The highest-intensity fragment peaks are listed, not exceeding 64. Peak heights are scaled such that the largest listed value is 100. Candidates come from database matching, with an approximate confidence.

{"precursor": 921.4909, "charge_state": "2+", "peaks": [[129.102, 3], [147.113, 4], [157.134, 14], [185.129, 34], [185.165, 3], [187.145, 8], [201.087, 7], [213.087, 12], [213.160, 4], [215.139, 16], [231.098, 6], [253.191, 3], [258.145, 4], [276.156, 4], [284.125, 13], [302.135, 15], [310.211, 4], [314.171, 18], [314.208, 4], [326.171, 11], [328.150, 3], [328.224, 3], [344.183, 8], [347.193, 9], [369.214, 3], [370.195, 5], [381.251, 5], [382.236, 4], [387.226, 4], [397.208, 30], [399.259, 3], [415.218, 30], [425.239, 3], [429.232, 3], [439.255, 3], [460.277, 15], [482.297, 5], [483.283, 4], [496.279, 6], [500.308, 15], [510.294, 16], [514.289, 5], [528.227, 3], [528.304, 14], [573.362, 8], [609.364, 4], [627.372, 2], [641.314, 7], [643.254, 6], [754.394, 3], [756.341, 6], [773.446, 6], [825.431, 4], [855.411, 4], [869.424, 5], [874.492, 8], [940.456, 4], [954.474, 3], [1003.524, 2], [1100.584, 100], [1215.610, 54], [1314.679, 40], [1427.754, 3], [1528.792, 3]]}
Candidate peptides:
1. LAETLVDPETGE(me)ILAEK - 85%
Formula: C81H136N18O30
Precursor error: +0.1 ppm
Share of listed intensity explained: 86%
Backbone bonds with an ion: 14 of 16
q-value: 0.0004
From protein: DNA-directed RNA polymerase subunit beta (rpoB, P37870)
Neutral mass: 1840.967 Da
What each peak is: 129.10 y1-H2O | 147.11 y1 | 157.13 a2 | 185.13 b2 | 185.17 internal LV-CO | 187.15 internal TL-CO | 201.09 internal AE | 213.09 internal DP | 213.16 internal LV | 215.14 internal TL | 231.10 internal ET | 258.15 y2-H2O | 276.16 y2 | 284.13 internal AET-H2O | 302.14 internal AET | 314.17 b3 | 314.21 internal TLV | 326.17 internal ETL-H2O | 328.15 internal PET | 344.18 internal ETL | 347.19 y3 | 387.23 a4 | 397.21 b4-H2O | 415.22 b4 | 425.24 internal LVDP | 429.23 y8-NH3 2+ | 460.28 y4 | 500.31 a5 | 510.29 b5-H2O | 528.23 internal PETGE(me) | 528.30 b5 | 573.36 y5 | 609.36 b6-H2O | 627.37 b6 | 641.31 internal PETGE(me)I | 773.45 y7 | 874.49 y8 | 1003.52 y9 | 1100.58 y10 | 1215.61 y11 | 1314.68 y12 | 1427.75 y13

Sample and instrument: Biological source: Bacillus subtilis subsp. subtilis str. 168. Conditions of this sample: strain: 168. Proteins were subjected to digestion with trypsin. Instrument = Q Exactive.